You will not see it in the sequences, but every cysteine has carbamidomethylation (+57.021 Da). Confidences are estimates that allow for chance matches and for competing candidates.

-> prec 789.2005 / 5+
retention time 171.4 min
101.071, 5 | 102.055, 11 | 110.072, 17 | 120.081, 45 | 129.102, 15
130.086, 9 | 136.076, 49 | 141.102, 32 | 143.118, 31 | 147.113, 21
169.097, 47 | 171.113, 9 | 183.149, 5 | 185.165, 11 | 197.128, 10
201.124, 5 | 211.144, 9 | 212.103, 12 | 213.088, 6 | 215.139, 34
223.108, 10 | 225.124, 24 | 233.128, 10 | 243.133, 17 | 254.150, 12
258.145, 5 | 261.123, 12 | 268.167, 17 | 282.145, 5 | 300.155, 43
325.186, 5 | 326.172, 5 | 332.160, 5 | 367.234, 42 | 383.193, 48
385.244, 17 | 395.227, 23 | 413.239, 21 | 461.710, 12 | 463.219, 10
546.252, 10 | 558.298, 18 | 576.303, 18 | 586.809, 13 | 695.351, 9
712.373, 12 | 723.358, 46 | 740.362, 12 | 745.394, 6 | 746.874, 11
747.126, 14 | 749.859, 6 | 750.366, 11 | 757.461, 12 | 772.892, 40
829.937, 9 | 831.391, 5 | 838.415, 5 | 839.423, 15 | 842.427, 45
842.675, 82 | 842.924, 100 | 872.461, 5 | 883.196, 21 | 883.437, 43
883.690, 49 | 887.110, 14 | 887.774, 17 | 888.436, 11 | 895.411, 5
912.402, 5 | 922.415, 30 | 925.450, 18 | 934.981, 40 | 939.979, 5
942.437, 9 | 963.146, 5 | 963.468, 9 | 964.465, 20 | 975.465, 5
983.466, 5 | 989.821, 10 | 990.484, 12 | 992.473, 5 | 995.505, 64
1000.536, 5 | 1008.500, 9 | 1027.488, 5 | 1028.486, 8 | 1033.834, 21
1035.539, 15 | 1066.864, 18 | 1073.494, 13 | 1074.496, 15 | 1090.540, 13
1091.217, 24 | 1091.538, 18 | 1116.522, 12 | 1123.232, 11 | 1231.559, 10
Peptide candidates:
  ELGIYPAVDPLDSTSRIMDPNIVGSEHYDVARGVQK | near certain, 99%
Elemental formula: C172H273N47O57S
Intensity explained: 40%
Backbone bonds with an ion: 17 of 35
Organism: Homo sapiens
Precursor neutral mass: 3940.966 Da
Order not fixed by the main ion series: E1-L2, S13-D19, P20-I22, G24-E26, H27-D29, V30-Q35
Ion assignments: 101.071 Q immonium, 102.055 a1+, 110.072 H immonium, 129.102 y1-H2O+, 130.086 y1-NH3+, 136.076 Y immonium, 147.113 y1+, 215.139 a2+, 225.124 b2-H2O+, 243.133 b2+, 258.145 y2-NH3+, 268.167 int(PAV), 282.145 b3-H2O+, 300.155 b3+, 325.186 int(PNI), 326.172 int(DPL), 332.160 int(YPA), 383.193 int(PAVD), 385.244 a4+, 395.227 b4-H2O+, 413.239 b4+, 558.298 b5-H2O+, 576.303 b5+, 586.809 y10++, 723.358 y13++, 757.461 y7+, 772.892 y14++, 887.110 y24+++, 925.450 y25+++, 934.981 y17++, 963.146 y26+++, 995.505 y27+++, 1033.834 y28+++, 1066.864 y29+++, 1090.540 y30+++

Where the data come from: Material from Homo sapiens was analysed. Recorded for this sample: method: Q Exactive, LC-MS/MS. For these spectra the fragmentation method was HCD.